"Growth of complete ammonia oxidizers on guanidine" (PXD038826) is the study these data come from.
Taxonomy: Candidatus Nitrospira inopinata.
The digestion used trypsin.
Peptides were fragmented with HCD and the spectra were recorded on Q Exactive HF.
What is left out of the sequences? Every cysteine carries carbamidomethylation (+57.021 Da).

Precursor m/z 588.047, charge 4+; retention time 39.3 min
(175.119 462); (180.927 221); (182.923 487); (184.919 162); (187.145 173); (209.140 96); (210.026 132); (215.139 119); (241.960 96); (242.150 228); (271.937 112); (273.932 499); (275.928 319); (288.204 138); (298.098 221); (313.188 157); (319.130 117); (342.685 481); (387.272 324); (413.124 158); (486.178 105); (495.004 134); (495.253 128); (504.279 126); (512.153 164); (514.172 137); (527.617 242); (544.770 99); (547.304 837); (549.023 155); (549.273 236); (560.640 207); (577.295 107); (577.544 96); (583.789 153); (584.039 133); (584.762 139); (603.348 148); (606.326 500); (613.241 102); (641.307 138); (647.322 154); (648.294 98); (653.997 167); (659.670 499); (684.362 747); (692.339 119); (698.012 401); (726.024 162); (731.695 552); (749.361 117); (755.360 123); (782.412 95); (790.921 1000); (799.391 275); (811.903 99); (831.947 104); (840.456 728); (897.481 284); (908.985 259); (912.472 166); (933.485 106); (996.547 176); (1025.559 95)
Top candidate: (carb)-LTDCHVGNRVEILDHCVLR
How sure: 70%
Also possible: none
Precursor neutral mass: 2348.159 Da
Explained peaks:
175.12,y1
288.20,y2
298.10,internal-CH
342.69,y5++
387.27,y3
413.12,internal-DCH
495.00,y16++++
495.25,y16++++ iso1
504.28,y8-H2O++
514.17,internal-TDCH
527.62,y13+++
547.30,y4
549.02,y18++++
549.27,y18++++ iso1
560.64,y14+++
583.79,precursor-NH3++++
584.04,precursor-NH3++++ iso1
606.33,y15+++
659.67,y16+++
684.36,y5
698.01,y17+++
731.70,y18+++
782.41,y13-NH3++
790.92,y13++
799.39,y6
831.95,y14-NH3++
840.46,y14++
908.99,y15++
912.47,y7
1025.56,y8